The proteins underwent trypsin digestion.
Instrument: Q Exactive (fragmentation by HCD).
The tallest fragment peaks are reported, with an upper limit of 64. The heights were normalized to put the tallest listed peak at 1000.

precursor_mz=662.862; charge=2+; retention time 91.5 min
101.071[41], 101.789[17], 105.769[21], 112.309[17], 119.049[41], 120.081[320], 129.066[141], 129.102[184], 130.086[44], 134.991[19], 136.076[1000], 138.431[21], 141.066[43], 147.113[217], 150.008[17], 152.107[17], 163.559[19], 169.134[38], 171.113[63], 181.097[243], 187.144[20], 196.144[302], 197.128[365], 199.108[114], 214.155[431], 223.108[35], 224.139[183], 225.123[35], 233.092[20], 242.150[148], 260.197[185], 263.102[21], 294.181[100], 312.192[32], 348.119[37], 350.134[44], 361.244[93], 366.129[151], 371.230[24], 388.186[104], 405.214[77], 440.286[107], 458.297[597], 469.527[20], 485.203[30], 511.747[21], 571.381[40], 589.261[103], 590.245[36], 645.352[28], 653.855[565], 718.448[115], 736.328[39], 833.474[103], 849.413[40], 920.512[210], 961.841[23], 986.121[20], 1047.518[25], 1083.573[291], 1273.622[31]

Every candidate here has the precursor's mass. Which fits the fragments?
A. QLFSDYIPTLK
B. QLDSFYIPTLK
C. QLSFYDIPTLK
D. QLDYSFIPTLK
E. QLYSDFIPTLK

Best fit: E
For the b and y ions, the match counts are 7 for A, 7 for B, 7 for C, 8 for D and 11 for E.

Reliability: near certain
Matched peaks: 101.071 -> a1 | 120.081 -> immonium F | 129.102 -> y1-H2O | 130.086 -> y1-NH3 | 136.076 -> immonium Y | 147.113 -> y1 | 171.113 -> int. PT-CO | 181.097 -> int. PT-H2O | 199.108 -> int. PT | 214.155 -> a2 | 224.139 -> b2-H2O | 225.123 -> b2-NH3 | 242.150 -> b2 | 260.197 -> y2 | 263.102 -> int. DF | 294.181 -> int. IPT-H2O | 312.192 -> int. IPT | 348.119 -> int. YSD-H2O | 350.134 -> int. SDF | 361.244 -> y3 | 366.129 -> int. YSD | 388.186 -> b3-NH3 | 405.214 -> b3 | 440.286 -> y4-H2O | 458.297 -> y4 | 571.381 -> y5 | 589.261 -> b5-H2O | 590.245 -> b5-NH3 | 653.855 -> parent-H2O 2+ | 718.448 -> y6 | 736.328 -> b6-H2O | 833.474 -> y7 | 849.413 -> b7-H2O | 920.512 -> y8 | 1047.518 -> b9-H2O | 1083.573 -> y9